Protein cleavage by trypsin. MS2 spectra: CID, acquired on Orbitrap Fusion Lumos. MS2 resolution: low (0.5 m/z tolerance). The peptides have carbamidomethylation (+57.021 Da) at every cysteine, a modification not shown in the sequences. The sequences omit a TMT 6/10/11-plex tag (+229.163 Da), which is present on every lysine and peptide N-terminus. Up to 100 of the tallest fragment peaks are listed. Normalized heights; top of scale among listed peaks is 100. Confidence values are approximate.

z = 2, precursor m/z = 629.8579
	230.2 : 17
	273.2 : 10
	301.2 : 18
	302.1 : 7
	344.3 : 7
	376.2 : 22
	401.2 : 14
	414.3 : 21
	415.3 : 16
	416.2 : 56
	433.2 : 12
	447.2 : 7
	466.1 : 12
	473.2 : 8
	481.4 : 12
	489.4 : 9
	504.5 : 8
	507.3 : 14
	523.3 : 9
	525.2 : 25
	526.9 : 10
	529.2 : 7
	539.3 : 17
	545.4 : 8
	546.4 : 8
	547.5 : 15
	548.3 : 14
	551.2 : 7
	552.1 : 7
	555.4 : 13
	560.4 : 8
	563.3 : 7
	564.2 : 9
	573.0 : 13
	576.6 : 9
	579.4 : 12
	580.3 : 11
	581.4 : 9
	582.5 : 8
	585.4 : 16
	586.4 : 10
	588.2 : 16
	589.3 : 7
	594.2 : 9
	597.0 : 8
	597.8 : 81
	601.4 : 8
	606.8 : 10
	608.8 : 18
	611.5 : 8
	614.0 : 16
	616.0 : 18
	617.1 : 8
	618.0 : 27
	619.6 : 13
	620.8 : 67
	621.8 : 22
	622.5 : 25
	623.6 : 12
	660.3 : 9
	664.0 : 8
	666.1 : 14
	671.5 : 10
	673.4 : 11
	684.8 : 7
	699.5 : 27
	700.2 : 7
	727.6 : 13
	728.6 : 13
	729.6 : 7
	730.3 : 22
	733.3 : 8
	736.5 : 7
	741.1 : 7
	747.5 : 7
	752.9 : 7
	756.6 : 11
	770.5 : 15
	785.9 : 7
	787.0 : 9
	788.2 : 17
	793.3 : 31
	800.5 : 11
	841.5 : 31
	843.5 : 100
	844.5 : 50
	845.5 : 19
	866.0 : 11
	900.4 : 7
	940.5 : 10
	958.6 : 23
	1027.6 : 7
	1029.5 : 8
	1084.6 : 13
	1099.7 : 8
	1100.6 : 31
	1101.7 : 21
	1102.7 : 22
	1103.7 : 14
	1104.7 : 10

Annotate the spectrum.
{"273.2": "a1", "301.2": "b1", "401.2": "y3-NH3", "416.2": "b2", "489.4": "y4", "529.2": "b3", "560.4": "y5", "620.8": "precursor-H2O^2+", "673.4": "y6", "699.5": "b5", "730.3": "y7", "770.5": "b6", "841.5": "b7", "843.5": "y8", "844.5": "y8 isotope", "940.5": "y9-H2O", "958.6": "y9", "1027.6": "b8", "1084.6": "b9"}

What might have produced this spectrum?
ADIGLAAWGR
How sure: firm, 99%
Lower-ranked matches: n/a

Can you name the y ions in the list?
y4, y5, y6, y7, y8 and y9.